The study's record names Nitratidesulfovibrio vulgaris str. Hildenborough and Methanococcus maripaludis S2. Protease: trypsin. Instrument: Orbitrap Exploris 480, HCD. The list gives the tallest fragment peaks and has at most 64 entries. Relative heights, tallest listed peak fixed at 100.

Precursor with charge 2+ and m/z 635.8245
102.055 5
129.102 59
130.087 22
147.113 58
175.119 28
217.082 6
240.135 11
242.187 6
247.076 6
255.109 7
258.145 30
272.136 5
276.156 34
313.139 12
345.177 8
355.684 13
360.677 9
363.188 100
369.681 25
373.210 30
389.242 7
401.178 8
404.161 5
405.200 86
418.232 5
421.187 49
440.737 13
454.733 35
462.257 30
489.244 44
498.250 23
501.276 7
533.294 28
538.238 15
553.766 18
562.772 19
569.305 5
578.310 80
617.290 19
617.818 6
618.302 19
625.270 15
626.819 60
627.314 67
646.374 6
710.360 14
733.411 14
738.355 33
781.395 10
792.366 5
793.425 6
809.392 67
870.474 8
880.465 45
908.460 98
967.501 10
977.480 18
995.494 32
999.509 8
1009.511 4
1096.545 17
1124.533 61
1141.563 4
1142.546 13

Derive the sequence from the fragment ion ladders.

Given a precursor m/z of 635.8245 and a charge of 2+, the neutral mass equals 1269.634 Da.

y ions, from the C-terminus, starting at water plus a proton (19.018):
y1 147.113: +128.095 = K
y2 276.156: +129.043 = E
y3 363.188: +87.032 = S
y4 462.257: +99.069 = V
y5 533.294: +71.037 = A
y6 646.374: +113.080 = L/I
y7 733.411: +87.037 = S
y8 870.474: +137.063 = H
y9 999.509: +129.035 = E
Final y -> MH+: 271.13 = perhaps D + R (order unknown)

b ions in order from the N-terminus, measured from a proton (1.007):
b2 272.136: +271.129 = perhaps D + R (order unknown)
b3 401.178: +129.042 = E
b4 538.238: +137.060 = H
b5 625.270: +87.032 = S
b6 738.355: +113.085 = L/I
b7 809.392: +71.037 = A
b8 908.460: +99.068 = V
b9 995.494: +87.034 = S
b10 1124.533: +129.039 = E
Delta (MH+ - H2O - last b): 128.10 = K

Putting the steps together: (271.129 Da)EHSLAVSEK. This is not a full sequence. Read L as L or I.

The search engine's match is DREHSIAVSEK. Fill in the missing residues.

DR weighs 271.128, for the gap of 271.129.
The whole peptide comes to 1269.631 Da, against 1269.634 measured.

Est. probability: 0.99
Fragment ions: 147.113 -> y_1, 276.156 -> y_2, 363.188 -> y_3, 462.257 -> y_4, 533.294 -> y_5, 646.374 -> y_6, 733.411 -> y_7, 870.474 -> y_8, 999.509 -> y_9, 578.310 -> y_10^2+, 272.136 -> b_2, 401.178 -> b_3, 538.238 -> b_4, 625.270 -> b_5, 313.139 -> b_5^2+, 738.355 -> b_6, 369.681 -> b_6^2+, 809.392 -> b_7, 405.200 -> b_7^2+, 908.460 -> b_8, 454.733 -> b_8^2+, 995.494 -> b_9, 498.250 -> b_9^2+, 1124.533 -> b_10, 562.772 -> b_10^2+, 129.102 -> y_1-H2O, 130.087 -> y_1-NH3, 258.145 -> y_2-H2O, 345.177 -> y_3-H2O, 569.305 -> y_10-H2O^2+, 255.109 -> b_2-NH3, 360.677 -> b_6-H2O^2+, 792.366 -> b_7-NH3, 977.480 -> b_9-H2O, 489.244 -> b_9-H2O^2+, 553.766 -> b_10-H2O^2+, 710.360 -> a_6, 781.395 -> a_7, 880.465 -> a_8, 967.501 -> a_9, 1096.545 -> a_10, 626.819 -> p-H2O^2+, 627.314 -> p-NH3^2+, 217.082 -> internal-SE, 102.055 -> imm(E)